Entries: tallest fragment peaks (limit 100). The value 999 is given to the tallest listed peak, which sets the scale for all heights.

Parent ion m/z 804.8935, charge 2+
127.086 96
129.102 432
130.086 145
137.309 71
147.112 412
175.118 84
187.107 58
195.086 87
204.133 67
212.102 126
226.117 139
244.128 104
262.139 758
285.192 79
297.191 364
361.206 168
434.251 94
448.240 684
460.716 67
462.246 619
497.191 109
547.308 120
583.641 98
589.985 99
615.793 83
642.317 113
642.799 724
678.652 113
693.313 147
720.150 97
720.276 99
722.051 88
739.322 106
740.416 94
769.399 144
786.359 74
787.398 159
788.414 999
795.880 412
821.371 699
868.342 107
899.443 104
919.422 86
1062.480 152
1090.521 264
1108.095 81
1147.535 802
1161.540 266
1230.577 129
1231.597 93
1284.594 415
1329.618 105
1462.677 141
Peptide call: GPGLHGC[+71.0371]QPGSVSVDK
Certainty: 0.90
Molecular formula: C67H109N21O23S | Mass error: -0.1 ppm | Bonds covered: 11 of 15 | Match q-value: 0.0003 | Source protein: E3 ubiquitin-protein ligase TRIM56 (Trim56, Q80VI1) | Residues: 652-667 | Residues whose order the peaks leave open: G1-G3, P9-S11
Peaks accounted for: y1 +K at 147.11 | y2 +D at 262.14 | y3 +V at 361.21 | y4 +S at 448.24 | y5 +V at 547.31 | y8 +PGS at 788.41 | y10 +C[+71.0371]Q at 1090.52 | y11 +G at 1147.54 | y12 +H at 1284.59 | y12^2 at 642.80 | b3 +GPG at 212.10 | b5 +LH at 462.25 | b7 +GC[+71.0371] at 693.31 | b8 +Q at 821.37 | b11 +PGS at 1062.48 | b12 +V at 1161.54 | b15 +SVD at 1462.68 | y1-H2O at 129.10 | y1-NH3 at 130.09 | y2-H2O at 244.13 | y9-NH3 at 899.44 | b13-H2O at 1230.58 | b13-H2O^2 at 615.79 | b14-H2O at 1329.62 | a2 at 127.09 | a5 at 434.25 | precursor-H2O^2 at 795.88 | int. SV at 187.11 | int. HG at 195.09 | int. QP at 226.12 | int. HGC[+71.0371]Q at 497.19

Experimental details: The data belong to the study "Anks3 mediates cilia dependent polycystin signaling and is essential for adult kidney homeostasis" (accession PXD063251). This one is from Mus musculus. Conditions of this sample: strain: Pkd1 flox/flox; Pax8rtTA; TetOCre; material: primary kidney cell culture; extract: anti-Anks3 immunoprecipitate, 75 kDa gel band. Proteins were cut into peptides with trypsin. Measured on Q Exactive Plus.